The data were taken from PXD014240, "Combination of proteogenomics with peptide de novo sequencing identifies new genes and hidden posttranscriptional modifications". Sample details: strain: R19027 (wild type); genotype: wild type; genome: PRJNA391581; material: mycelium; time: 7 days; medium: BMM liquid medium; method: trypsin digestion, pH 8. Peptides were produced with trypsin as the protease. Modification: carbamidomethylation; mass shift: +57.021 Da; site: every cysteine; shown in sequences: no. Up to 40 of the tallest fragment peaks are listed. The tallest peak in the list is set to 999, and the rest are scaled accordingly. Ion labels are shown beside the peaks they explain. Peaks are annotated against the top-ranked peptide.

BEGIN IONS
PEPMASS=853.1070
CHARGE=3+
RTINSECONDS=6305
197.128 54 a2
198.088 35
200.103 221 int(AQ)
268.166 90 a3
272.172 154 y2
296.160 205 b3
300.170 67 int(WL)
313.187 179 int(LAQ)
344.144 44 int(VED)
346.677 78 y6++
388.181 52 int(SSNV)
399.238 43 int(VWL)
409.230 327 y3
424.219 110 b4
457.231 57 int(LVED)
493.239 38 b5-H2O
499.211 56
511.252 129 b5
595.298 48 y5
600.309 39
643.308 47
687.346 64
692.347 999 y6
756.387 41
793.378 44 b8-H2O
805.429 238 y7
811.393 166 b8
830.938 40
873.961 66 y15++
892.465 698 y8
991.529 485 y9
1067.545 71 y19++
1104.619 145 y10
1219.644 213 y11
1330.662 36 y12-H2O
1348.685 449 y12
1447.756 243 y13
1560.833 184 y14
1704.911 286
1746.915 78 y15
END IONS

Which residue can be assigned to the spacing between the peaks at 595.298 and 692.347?
gap=97.049; residue=proline (P); residue mass=97.053

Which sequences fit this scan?
#1 (-17.03)-QLAQSSNVWLVEDIVSLPADHPR	confident, 99%

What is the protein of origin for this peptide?
Dolichyl-phosphate-mannose--protein mannosyltransferase (SMACR_08483, A0A8S8ZXY6), residues 508 to 530.

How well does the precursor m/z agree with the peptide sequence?
theoretical_mz=853.1064; error=+0.7 ppm.

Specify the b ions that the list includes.
b3, b4, b5 and b8.